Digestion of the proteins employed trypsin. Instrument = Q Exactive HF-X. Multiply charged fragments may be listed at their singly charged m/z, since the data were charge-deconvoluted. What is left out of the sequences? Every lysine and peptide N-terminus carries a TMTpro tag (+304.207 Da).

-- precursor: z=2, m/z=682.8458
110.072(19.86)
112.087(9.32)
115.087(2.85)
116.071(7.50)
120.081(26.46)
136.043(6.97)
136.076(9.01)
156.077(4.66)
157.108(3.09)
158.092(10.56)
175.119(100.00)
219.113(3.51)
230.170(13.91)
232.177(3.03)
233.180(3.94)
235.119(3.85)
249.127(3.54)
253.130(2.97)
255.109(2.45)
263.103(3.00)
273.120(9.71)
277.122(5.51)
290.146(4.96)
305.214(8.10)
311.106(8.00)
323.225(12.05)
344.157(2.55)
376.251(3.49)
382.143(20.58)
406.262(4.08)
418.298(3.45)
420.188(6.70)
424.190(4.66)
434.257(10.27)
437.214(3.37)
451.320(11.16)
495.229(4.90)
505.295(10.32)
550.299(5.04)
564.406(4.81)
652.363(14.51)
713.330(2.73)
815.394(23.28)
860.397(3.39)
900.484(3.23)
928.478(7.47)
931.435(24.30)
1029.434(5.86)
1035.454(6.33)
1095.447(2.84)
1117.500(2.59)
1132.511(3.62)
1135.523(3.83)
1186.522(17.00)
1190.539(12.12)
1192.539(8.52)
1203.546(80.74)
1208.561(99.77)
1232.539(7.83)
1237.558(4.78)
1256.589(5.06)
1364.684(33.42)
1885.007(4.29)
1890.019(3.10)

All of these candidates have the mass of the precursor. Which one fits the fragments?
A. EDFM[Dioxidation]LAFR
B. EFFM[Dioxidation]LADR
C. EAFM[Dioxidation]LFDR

C
Per candidate, the matched b and y ions number 3 for A, 4 for B and 12 for C.

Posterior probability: 90%
Assignments:
| m/z | ion |
|---|---|
| 175.119 | y1 |
| 1364.684 | precursor |
| 120.081 | Imm-F |
| 931.435 | y7 |
| 815.394 | b4 |
| 382.143 | internal AFM[Dioxidation] |
| 652.363 | b3 |
| 158.092 | y1-NH3 |
| 505.295 | b2 |
| 434.257 | b1 |
| 273.120 | y2-NH3 |
| 112.087 | Imm-R-NH3 |
| 305.214 | whole tag |
| 928.478 | b5 |
| 420.188 | y3-NH3 |
| 550.299 | y4 |
| 290.146 | y2 |
| 495.229 | internal AFM[Dioxidation]L |
| 424.190 | internal FM[Dioxidation]L |
| 406.262 | a1 |
| 860.397 | y6 |
| 437.214 | y3 |
| 900.484 | a5 |
| 157.108 | y1-H2O |
| 713.330 | y5 |